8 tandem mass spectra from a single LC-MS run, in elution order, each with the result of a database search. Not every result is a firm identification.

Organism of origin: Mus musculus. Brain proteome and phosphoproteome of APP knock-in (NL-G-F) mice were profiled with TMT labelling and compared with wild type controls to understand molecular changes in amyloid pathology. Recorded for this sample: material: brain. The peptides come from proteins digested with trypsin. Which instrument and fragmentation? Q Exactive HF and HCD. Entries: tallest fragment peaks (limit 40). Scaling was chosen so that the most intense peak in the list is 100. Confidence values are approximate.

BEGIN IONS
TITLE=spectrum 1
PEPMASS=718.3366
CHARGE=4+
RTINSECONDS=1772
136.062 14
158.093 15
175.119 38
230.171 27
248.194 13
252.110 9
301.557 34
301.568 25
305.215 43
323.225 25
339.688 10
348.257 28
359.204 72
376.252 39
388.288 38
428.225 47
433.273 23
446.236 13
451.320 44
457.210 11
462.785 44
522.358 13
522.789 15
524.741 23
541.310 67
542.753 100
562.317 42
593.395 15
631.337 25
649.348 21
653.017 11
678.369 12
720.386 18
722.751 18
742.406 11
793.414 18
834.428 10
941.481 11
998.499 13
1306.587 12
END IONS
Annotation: 175.12 is y1, 359.20 is y3, 376.25 is b1, 433.27 is b2, 562.32 is b3, 649.35 is b4, 720.39 is b5, 834.43 is b6, 158.09 is y1-NH3, 428.23 is y4-H3PO4, 541.31 is y5-H3PO4, 678.37 is y6-H3PO4, 339.69 is y6-H3PO4++, 631.34 is b4-H2O, 348.26 is a1, 252.11 is internal NH, 305.22 is whole tag
Assignment: [+304.2071]-AGESANTK[+304.2071]DS[+79.9663]VDDNHLS[+79.9663]PSR isolated at M+2 [75%] or [+304.2071]-AGESANT[+79.9663]K[+304.2071]DSVDDNHLS[+79.9663]PSR isolated at M+2 [20%]
Protein's organism: Mus musculus | Observed mass: 2869.317 Da (M+2 peak)

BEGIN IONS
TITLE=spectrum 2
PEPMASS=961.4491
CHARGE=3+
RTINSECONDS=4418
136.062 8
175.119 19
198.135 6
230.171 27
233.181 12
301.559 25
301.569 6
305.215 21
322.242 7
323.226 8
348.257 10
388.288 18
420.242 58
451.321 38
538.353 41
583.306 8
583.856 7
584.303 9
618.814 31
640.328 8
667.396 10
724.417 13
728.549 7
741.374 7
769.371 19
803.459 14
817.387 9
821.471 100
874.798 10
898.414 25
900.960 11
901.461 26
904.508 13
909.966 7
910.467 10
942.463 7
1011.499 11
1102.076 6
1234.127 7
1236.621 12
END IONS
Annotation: 451.32 is y1, 538.35 is y2, 667.40 is y3, 724.42 is y4, 821.47 is y5, 420.24 is b1, 583.31 is b2, 640.33 is b3, 769.37 is b4, 898.41 is b5, 1011.50 is b6, 584.30 is b7++, 803.46 is y5-H2O, 904.51 is y6-H3PO4, 1236.62 is b8-H3PO4, 618.81 is b8-H3PO4++, 741.37 is a4, 305.22 is whole tag
Assignment: [+304.2071]-DYGEELRS[+79.9663]PM[+15.9949]TSLT[+79.9663]PGESK[+304.2071] isolated at M+1 [90%]
PTMs: a TMTpro tag on the N-terminus, phosphorylation on S8, oxidation on M10, phosphorylation on T14 and a TMTpro tag on K19 | Bond coverage: 12 of 18 | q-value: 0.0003 | Protein's organism: Mus musculus | Observed mass: 2881.325 Da (M+1 peak)

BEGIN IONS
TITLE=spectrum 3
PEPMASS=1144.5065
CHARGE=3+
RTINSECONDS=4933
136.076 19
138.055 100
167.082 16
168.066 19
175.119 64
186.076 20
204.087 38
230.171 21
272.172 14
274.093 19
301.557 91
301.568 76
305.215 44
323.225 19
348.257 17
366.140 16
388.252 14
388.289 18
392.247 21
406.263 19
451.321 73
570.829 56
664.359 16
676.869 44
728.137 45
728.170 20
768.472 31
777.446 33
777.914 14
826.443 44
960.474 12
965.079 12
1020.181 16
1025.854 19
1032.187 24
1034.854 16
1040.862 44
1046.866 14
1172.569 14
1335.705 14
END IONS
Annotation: 175.12 is y1, 768.47 is y7, 570.83 is y10++, 676.87 is y12++, 777.91 is y14++, 826.44 is y15++, 406.26 is b1, 664.36 is b4, 777.45 is b5, 1335.71 is y12-NH3, 305.22 is whole tag
Assignment: [+304.2071]-TNSGIS[+79.9663]S[+79.9663]ASGGS[+79.9663]TEPTTPDSERPAQALLR [15%] or [+304.2071]-TNSGIS[+79.9663]S[+79.9663]AS[+79.9663]GGSTEPTTPDSERPAQALLR [15%] or [+304.2071]-TNSGIS[+79.9663]SAS[+79.9663]GGS[+79.9663]TEPTTPDSERPAQALLR [15%] or [+304.2071]-TNSGIS[+79.9663]S[+79.9663]ASGGST[+79.9663]EPTTPDSERPAQALLR [10%]
Observed mass: 3430.498 Da

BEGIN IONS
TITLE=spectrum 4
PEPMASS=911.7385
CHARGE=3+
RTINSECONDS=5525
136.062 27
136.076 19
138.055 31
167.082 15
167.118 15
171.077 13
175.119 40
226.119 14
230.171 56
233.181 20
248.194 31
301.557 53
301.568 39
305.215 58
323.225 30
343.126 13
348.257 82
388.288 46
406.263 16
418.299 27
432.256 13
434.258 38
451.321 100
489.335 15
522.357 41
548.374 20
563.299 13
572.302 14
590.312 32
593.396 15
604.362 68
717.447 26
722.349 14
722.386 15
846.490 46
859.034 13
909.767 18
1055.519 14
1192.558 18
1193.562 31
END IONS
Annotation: 175.12 is y1, 432.26 is y4, 418.30 is b1, 489.34 is b2, 604.36 is b3, 717.45 is b4, 846.49 is b5, 305.22 is whole tag
Assignment: [+304.2071]-LADLEHS[+79.9663]SGESSFES[+79.9663]TGTGLSR isolated at M+2 [10%] or [+304.2071]-LADLEHSSGES[+79.9663]SFES[+79.9663]TGTGLSR isolated at M+2 [5%] or [+304.2071]-LADLEHSSGESSFES[+79.9663]T[+79.9663]GTGLSR isolated at M+2 [5%] or [+304.2071]-LADLEHSS[+79.9663]GESSFES[+79.9663]TGTGLSR isolated at M+2 [5%]
Observed mass: 2732.194 Da (M+2 peak)

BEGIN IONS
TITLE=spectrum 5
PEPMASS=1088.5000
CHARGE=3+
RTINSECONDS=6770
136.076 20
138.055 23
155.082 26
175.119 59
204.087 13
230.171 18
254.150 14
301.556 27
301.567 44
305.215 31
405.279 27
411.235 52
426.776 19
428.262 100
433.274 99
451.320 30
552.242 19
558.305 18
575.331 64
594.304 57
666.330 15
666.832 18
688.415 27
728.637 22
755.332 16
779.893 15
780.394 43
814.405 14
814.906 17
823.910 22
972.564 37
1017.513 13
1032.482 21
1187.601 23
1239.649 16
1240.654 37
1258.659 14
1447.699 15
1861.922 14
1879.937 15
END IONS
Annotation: 175.12 is y1, 428.26 is y4, 575.33 is y5, 688.42 is y6, 972.56 is y9, 433.27 is b1, 411.24 is y4-NH3, 558.31 is y5-NH3, 1187.60 is b8-H3PO4, 594.30 is b8-H3PO4++, 666.33 is b10-H3PO4++, 779.89 is b12-H3PO4++, 405.28 is a1, 155.08 is internal PG, 254.15 is internal PGV, 136.08 is Y immonium, 305.22 is whole tag, 666.83 is b10-H3PO4++ 13C, 780.39 is b12-H3PO4++ 13C
Assignment: [+304.2071]-QPS[+79.9663]RESTDGSINSYS[+79.9663]SEGNLIFPGVR isolated at M+2 [10%] or [+304.2071]-QPS[+79.9663]RESTDGSINSYSS[+79.9663]EGNLIFPGVR isolated at M+2 [10%] or [+304.2071]-QPSRES[+79.9663]TDGSINSYS[+79.9663]SEGNLIFPGVR isolated at M+2 [10%] or [+304.2071]-QPSRES[+79.9663]TDGSINSYSS[+79.9663]EGNLIFPGVR isolated at M+2 [10%]
Observed mass: 3262.478 Da (M+2 peak)

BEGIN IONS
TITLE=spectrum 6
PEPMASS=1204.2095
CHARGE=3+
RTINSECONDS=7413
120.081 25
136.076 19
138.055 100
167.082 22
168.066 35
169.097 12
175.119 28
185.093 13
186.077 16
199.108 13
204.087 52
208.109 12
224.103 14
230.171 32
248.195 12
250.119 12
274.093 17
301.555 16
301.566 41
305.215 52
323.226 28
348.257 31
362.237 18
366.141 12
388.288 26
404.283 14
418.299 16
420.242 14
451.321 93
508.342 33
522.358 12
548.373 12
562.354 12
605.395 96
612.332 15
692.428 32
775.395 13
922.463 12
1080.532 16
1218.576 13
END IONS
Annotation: 451.32 is y1, 508.34 is y2, 605.40 is y3, 692.43 is y4, 362.24 is b1, 612.33 is b3, 775.40 is b4, 922.46 is b5, 1080.53 is b7, 120.08 is F immonium, 136.08 is Y immonium, 305.22 is whole tag
Assignment: [+304.2071]-GYSYFTGSS[+79.9663]PPLSPS[+79.9663]T[+79.9663]PSESPTFSPGK[+304.2071] [15%] or [+304.2071]-GYSYFTGSS[+79.9663]PPLSPST[+79.9663]PS[+79.9663]ESPTFSPGK[+304.2071] [15%] or [+304.2071]-GYSYFTGSSPPLSPS[+79.9663]T[+79.9663]PSES[+79.9663]PTFSPGK[+304.2071] [10%] or [+304.2071]-GYSYFTGSSPPLSPST[+79.9663]PS[+79.9663]ES[+79.9663]PTFSPGK[+304.2071] [5%]
Observed mass: 3609.607 Da

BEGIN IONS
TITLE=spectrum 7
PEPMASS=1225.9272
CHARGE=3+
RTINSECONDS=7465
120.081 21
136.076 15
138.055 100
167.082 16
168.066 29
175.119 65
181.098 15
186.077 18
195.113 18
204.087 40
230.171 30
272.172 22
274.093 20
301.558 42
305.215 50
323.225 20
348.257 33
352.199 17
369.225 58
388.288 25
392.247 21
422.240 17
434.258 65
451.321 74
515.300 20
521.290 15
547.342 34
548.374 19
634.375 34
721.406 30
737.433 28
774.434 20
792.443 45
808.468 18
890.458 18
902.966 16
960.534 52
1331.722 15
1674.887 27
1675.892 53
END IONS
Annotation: 175.12 is y1, 272.17 is y2, 369.23 is y3, 737.43 is y7, 808.47 is y8, 1674.89 is y16, 434.26 is b1, 547.34 is b2, 634.38 is b3, 721.41 is b4, 792.44 is b5, 352.20 is y3-NH3, 774.43 is b5-H2O, 960.53 is b7-H3PO4, 195.11 is internal PP, 422.24 is internal PPNL, 120.08 is F immonium, 136.08 is Y immonium, 305.22 is whole tag, 1675.89 is y16 13C
Assignment: [+304.2071]-ELSSAVS[+79.9663]PPNLHSDT[+79.9663]PTFSYASLAGPTIPPR isolated at M+2 [60%] or [+304.2071]-ELSSAVS[+79.9663]PPNLHS[+79.9663]DTPTFSYASLAGPTIPPR isolated at M+2 [20%]
Observed mass: 3674.760 Da (M+2 peak)

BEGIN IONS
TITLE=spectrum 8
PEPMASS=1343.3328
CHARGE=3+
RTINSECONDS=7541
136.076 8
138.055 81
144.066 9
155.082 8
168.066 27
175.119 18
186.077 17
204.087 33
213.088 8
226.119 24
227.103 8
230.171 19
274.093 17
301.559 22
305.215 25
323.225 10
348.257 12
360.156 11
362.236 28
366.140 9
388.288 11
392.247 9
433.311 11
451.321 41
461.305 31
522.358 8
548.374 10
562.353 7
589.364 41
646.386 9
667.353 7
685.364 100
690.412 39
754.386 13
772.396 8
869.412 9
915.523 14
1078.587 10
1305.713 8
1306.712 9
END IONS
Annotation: 175.12 is y1, 685.36 is y6, 362.24 is b1, 461.31 is b2, 589.36 is b3, 690.41 is b4, 915.52 is b6, 1078.59 is b7, 1305.71 is b9, 667.35 is y6-H2O, 754.39 is y7-H3PO4, 869.41 is y8-H3PO4, 433.31 is a2, 226.12 is internal PQ, 227.10 is internal EP, 360.16 is internal PFD, 136.08 is Y immonium, 305.22 is whole tag, 1306.71 is b9 13C
Assignment: [+304.2071]-GVQTPQYLNPFDEPETFVM[+15.9949]IK[+304.2071]DS[+79.9663]PPQSTR isolated at M+2 [85%]
PTMs: a TMTpro tag on the N-terminus, oxidation on M19, a TMTpro tag on K21 and phosphorylation on S23 | Bond coverage: 9 of 28 | Protein's organism: Mus musculus | Observed mass: 4026.977 Da (M+2 peak)